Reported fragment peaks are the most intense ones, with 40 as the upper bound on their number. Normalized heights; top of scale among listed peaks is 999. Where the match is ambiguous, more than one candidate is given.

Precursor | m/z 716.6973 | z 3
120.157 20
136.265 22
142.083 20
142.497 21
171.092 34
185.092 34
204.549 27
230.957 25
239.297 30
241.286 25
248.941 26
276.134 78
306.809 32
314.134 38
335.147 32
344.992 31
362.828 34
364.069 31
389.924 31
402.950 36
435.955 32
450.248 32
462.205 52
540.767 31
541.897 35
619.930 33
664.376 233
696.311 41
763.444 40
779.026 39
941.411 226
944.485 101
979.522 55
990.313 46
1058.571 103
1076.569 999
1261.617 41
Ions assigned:
y3 +FQR 450.248
y5 +TI 664.376
y6 +V 763.444
y8 +SE 979.522
y9 +P 1076.569
b7-H2O 696.311
b10-H2O 941.411
internal PS 185.092
internal FQ 276.134
internal PSE 314.134
Ranking: {"MHVGTTSASSIPSEVTIFQR": "90%"}
Modifications: none
Error: +0.9 ppm
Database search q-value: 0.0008
Residues whose order the peaks leave open: M1-I11, S13-E14, T16-I17, F18-R20

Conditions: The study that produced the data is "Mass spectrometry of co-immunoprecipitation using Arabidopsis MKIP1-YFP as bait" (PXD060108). Source organism: Arabidopsis thaliana. Digestion: trypsin. Spectrometer: Q Exactive. The peak lists were processed by MaxQuant, which moves fragments of known charge to their 1+ m/z.